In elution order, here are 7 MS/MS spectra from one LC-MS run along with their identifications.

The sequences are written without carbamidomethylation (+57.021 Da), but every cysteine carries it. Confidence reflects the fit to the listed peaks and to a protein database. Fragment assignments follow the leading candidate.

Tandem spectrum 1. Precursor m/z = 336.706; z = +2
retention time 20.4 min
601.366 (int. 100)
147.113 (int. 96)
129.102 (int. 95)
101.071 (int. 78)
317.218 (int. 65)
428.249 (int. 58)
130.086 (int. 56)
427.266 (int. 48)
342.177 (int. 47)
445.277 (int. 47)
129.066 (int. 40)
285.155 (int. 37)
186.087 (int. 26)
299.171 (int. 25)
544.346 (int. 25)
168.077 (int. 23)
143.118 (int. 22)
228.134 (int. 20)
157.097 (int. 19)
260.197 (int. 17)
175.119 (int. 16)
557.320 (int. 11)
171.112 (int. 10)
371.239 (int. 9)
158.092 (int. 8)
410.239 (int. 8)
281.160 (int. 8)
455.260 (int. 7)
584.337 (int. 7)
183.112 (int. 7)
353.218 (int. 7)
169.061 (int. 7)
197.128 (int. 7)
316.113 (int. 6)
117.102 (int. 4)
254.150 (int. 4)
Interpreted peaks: 147.113 -> y1 +K, 260.197 -> y2 +I, 317.218 -> y3 +G, 445.277 -> y4 +Q, 544.346 -> y5 +V, 601.366 -> y6 +G, 129.066 -> b2 +AG, 228.134 -> b3 +V, 129.102 -> y1-H2O, 130.086 -> y1-NH3, 427.266 -> y4-H2O, 428.249 -> y4-NH3, 584.337 -> y6-NH3, 101.071 -> a2, 143.118 -> int(GI-CO), 157.097 -> int(GV), 158.092 -> int(QG-CO), 171.112 -> int(GI), 186.087 -> int(QG), 285.155 -> int(GVQ), 299.171 -> int(QGI), 342.177 -> int(GVQG)
Possible identities:
* AGVQGIK 99%
Modifications: none | Calculated monoisotopic mass: 671.3966 Da | Backbone bonds with an ion: 6 of 6 | Protein's organism: Synechococcus elongatus

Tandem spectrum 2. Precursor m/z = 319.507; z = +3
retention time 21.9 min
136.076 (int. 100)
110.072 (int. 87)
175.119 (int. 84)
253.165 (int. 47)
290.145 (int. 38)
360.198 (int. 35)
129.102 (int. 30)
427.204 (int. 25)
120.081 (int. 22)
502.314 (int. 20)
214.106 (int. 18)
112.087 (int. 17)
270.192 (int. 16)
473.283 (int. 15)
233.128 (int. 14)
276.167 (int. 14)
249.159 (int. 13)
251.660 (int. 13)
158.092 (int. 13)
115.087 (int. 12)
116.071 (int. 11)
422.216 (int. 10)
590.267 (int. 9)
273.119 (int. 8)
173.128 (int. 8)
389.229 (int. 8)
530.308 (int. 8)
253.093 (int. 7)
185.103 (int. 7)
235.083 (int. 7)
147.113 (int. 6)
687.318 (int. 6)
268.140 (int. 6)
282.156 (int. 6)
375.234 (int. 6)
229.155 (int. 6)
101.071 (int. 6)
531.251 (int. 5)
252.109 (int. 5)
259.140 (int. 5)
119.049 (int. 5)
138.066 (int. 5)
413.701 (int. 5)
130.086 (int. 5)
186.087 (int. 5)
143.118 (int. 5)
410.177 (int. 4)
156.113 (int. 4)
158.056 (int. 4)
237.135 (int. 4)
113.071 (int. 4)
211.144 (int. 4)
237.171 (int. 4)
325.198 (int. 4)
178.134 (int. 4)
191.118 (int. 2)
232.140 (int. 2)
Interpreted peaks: 175.119 -> y1 +R, 290.145 -> y2 +D, 427.204 -> y3 +H, 214.106 -> y3++, 590.267 -> y4 +Y, 687.318 -> y5 +P, 422.216 -> y6++ +R, 270.192 -> b2 +LR, 530.308 -> b4 +PY, 158.092 -> y1-NH3, 273.119 -> y2-NH3, 410.177 -> y3-NH3, 413.701 -> y6-NH3++, 253.165 -> b2-NH3, 502.314 -> a4, 253.093 -> int(HD), 110.072 -> immonium H, 112.087 -> immonium R-NH3, 136.076 -> immonium Y
Possible identities:
* LRPYHDR 99%
Modifications: none | Calculated monoisotopic mass: 955.4988 Da | Backbone bonds with an ion: 6 of 6 | Protein's organism: Synechococcus elongatus

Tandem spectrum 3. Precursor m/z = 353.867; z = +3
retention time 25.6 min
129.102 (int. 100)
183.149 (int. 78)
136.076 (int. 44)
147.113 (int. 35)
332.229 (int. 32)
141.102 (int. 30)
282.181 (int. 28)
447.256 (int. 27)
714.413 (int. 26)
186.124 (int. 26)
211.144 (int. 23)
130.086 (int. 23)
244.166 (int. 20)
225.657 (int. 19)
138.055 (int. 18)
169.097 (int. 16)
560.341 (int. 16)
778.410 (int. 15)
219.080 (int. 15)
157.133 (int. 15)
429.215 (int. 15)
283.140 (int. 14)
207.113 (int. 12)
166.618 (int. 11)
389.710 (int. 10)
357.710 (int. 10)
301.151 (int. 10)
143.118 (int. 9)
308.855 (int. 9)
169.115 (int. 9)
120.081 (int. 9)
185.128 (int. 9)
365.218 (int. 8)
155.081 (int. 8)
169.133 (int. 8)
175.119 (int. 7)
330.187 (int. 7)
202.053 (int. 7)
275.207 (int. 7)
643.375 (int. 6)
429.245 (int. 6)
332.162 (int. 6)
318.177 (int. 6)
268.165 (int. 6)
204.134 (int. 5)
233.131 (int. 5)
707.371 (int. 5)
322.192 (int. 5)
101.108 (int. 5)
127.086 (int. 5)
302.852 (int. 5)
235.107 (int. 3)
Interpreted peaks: 147.113 -> y1 +K, 275.207 -> y2 +K, 332.229 -> y3 +G, 166.618 -> y3++, 447.256 -> y4 +D, 560.341 -> y5 +I, 707.371 -> y6 +M[Oxidation], 778.410 -> y7 +A, 389.710 -> y7++, 330.187 -> y9+++ +PI, 169.097 -> b2 +AP, 282.181 -> b3 +I, 129.102 -> y1-H2O, 130.086 -> y1-NH3, 429.245 -> y4-H2O, 643.375 -> y6-CH4SO, 714.413 -> y7-CH4SO, 357.710 -> y7-CH4SO++, 141.102 -> a2, 301.151 -> int(DGK), 332.162 -> int(IAM[Oxidation]), 429.215 -> int(PIAM[Oxidation]), 101.108 -> immonium K
Possible identities:
* APIAM[Oxidation]IDGKK 99%
Modifications: oxidation on M5 | Calculated monoisotopic mass: 1058.5794 Da | Backbone bonds with an ion: 9 of 9

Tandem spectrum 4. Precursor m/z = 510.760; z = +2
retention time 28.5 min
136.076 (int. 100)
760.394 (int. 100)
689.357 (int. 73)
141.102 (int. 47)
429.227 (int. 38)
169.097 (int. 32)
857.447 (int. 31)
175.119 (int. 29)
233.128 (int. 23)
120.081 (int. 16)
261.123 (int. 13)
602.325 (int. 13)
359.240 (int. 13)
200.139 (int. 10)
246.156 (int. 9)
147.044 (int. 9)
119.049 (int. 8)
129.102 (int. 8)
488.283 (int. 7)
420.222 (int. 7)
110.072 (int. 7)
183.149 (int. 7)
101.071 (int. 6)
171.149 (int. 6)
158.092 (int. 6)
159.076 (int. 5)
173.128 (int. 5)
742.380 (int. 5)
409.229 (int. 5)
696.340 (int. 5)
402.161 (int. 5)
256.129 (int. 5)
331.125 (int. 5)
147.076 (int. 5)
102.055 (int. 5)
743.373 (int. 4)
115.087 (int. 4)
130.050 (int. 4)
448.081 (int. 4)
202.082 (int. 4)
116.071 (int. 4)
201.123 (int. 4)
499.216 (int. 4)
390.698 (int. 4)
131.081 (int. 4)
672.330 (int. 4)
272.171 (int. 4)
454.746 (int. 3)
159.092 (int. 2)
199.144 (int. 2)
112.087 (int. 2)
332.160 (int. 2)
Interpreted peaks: 175.119 -> y1 +R, 246.156 -> y2 +A, 359.240 -> y3 +L, 488.283 -> y4 +E, 602.325 -> y5 +N, 689.357 -> y6 +S, 760.394 -> y7 +A, 857.447 -> y8 +P, 429.227 -> y8++, 261.123 -> b2 +YP, 332.160 -> b3 +A, 158.092 -> y1-NH3, 672.330 -> y6-NH3, 742.380 -> y7-H2O, 743.373 -> y7-NH3, 420.222 -> y8-H2O++, 233.128 -> a2, 131.081 -> int(AS-CO), 141.102 -> int(PA-CO), 159.076 -> int(AS), 169.097 -> int(PA), 202.082 -> int(SN), 256.129 -> int(PAS), 331.125 -> int(SNE), 402.161 -> int(ASNE), 499.216 -> int(PASNE), 102.055 -> immonium E, 112.087 -> immonium R-NH3, 136.076 -> immonium Y
Possible identities:
* YPASNELAR 99%
Modifications: none | Calculated monoisotopic mass: 1019.5036 Da | Backbone bonds with an ion: 8 of 8

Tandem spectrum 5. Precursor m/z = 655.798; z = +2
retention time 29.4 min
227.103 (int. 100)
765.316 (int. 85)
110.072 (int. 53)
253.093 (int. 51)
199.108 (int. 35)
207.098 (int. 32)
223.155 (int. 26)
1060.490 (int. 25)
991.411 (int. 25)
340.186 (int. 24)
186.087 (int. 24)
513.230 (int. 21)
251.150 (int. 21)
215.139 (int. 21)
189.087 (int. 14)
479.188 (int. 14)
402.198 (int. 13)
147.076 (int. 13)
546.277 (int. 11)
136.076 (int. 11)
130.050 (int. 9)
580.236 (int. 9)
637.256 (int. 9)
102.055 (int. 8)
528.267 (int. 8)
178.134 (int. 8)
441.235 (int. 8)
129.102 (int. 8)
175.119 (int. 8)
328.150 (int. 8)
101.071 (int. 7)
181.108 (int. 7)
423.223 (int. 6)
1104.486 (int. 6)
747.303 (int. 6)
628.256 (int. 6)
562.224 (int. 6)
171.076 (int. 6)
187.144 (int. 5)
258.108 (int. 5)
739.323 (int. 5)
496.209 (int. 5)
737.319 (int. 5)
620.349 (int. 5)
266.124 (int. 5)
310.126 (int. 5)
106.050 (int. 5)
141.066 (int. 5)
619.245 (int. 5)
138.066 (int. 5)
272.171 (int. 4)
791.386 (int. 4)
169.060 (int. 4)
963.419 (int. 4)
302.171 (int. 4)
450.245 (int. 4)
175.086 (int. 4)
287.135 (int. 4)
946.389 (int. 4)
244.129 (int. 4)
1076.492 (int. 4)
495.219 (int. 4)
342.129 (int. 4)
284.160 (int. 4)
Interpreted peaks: 106.050 -> y1 +S, 207.098 -> y2 +T, 546.277 -> y5 +PEL, 253.093 -> b2 +HD, 479.188 -> b4 +PE, 580.236 -> b5 +T, 637.256 -> b6 +G, 765.316 -> b7 +Q, 991.411 -> b9 +PE, 496.209 -> b9++, 1104.486 -> b10 +L, 189.087 -> y2-H2O, 302.171 -> y3-H2O, 528.267 -> y5-H2O, 562.224 -> b5-H2O, 619.245 -> b6-H2O, 310.126 -> b6-H2O++, 747.303 -> b7-H2O, 737.319 -> a7, 963.419 -> a9, 1076.492 -> a10, 186.087 -> int(GQ), 187.144 -> int(LT-CO), 199.108 -> int(PE-CO), 215.139 -> int(LT), 227.103 -> int(PE), 287.135 -> int(TGQ), 328.150 -> int(PET), 340.186 -> int(PEL), 342.129 -> int(DPE), 441.235 -> int(PELT), 513.230 -> int(PETGQ), 101.071 -> immonium Q, 102.055 -> immonium E, 110.072 -> immonium H
Possible identities:
* HDPETGQPELTS 99%
Modifications: none | Calculated monoisotopic mass: 1309.5786 Da | Backbone bonds with an ion: 8 of 11

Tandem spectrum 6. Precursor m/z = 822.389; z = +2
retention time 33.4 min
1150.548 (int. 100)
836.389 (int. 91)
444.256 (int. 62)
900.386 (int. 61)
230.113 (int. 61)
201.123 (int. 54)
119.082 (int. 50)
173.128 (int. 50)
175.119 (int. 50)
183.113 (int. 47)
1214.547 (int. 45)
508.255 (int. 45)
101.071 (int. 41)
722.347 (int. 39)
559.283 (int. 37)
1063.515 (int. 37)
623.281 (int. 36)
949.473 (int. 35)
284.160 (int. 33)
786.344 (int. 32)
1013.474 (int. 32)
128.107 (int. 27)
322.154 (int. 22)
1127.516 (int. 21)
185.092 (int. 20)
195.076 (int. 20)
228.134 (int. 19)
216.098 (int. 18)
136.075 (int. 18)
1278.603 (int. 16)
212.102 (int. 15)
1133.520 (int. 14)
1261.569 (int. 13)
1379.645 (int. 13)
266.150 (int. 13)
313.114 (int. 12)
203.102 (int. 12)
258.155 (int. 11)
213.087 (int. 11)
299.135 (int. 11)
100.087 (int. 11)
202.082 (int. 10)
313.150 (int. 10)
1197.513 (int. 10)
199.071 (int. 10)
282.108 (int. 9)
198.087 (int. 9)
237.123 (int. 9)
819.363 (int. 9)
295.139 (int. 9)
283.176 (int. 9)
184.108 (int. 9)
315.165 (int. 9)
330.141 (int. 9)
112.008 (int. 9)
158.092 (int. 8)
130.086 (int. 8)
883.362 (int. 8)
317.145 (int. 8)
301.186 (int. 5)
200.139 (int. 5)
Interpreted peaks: 175.119 -> y1 +R, 322.154 -> y2 +M[Oxidation], 508.255 -> y4 +SV, 623.281 -> y5 +D, 786.344 -> y6 +Y, 900.386 -> y7 +N, 1013.474 -> y8 +L, 1127.516 -> y9 +N, 1214.547 -> y10 +S, 201.123 -> b2 +VT, 158.092 -> y1-NH3, 258.155 -> y2-CH4SO, 444.256 -> y4-CH4SO, 559.283 -> y5-CH4SO, 722.347 -> y6-CH4SO, 836.389 -> y7-CH4SO, 883.362 -> y7-NH3, 949.473 -> y8-CH4SO, 1063.515 -> y9-CH4SO, 1150.548 -> y10-CH4SO, 1197.513 -> y10-NH3, 1278.603 -> y11-CH4SO, 1379.645 -> y12-CH4SO, 183.113 -> b2-H2O, 284.160 -> b3-H2O, 173.128 -> a2, 299.135 -> int(TQS-H2O), 315.165 -> int(SNL), 317.145 -> int(TQS), 330.141 -> int(QSN), 101.071 -> immonium Q, 136.075 -> immonium Y
Possible identities:
* VTTQSNLNYDSVM[Oxidation]R 99%
Modifications: oxidation on M13 | Calculated monoisotopic mass: 1642.7621 Da | Backbone bonds with an ion: 10 of 13

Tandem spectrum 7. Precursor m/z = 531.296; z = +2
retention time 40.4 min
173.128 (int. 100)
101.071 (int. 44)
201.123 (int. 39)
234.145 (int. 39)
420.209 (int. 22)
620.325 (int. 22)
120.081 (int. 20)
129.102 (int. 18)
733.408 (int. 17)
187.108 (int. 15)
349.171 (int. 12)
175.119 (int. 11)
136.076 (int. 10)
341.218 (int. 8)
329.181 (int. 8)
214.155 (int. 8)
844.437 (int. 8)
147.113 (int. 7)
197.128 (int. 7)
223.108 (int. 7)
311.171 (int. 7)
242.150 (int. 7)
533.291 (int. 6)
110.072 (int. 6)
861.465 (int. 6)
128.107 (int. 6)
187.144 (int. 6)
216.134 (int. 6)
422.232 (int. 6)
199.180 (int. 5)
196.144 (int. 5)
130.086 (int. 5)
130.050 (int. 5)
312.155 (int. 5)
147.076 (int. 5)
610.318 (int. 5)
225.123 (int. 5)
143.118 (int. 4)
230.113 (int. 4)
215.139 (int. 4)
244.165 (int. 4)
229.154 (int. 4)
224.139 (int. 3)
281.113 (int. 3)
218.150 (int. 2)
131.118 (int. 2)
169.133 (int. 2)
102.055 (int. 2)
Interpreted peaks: 147.113 -> y1 +K, 234.145 -> y2 +S, 349.171 -> y3 +D, 420.209 -> y4 +A, 533.291 -> y5 +I, 620.325 -> y6 +S, 733.408 -> y7 +L, 861.465 -> y8 +Q, 201.123 -> b2 +SL, 329.181 -> b3 +Q, 129.102 -> y1-H2O, 130.086 -> y1-NH3, 216.134 -> y2-H2O, 844.437 -> y8-NH3, 422.232 -> y8-H2O++, 311.171 -> b3-H2O, 312.155 -> b3-NH3, 173.128 -> a2, 214.155 -> int(LQ-CO), 242.150 -> int(LQ), 101.071 -> immonium Q
Possible identities:
* SLQLSIADSK 99%
Modifications: none | Calculated monoisotopic mass: 1060.5764 Da | Backbone bonds with an ion: 8 of 9

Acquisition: Species: Synechococcus elongatus PCC 7942 = FACHB-805. The study examines how thylakoid membranes and photosynthetic complexes are formed in the cyanobacterium Synechococcus elongatus PCC 7942. Thylakoid biogenesis was modulated by light: cultures were grown 14 days under growth light or high light, then the high-light culture was moved to low light for 5 days. Thylakoid membrane proteomes were compared across these stages by label-free quantification. Recorded for this sample: strain: PCC 7942; material: isolated thylakoid membranes; genotype: wild type; medium: BG11; treatment: growth light (40 µmol photons m-2 s-1); time: 14 days. The protein sample was treated with trypsin for digestion. Instrument of acquisition: Q Exactive.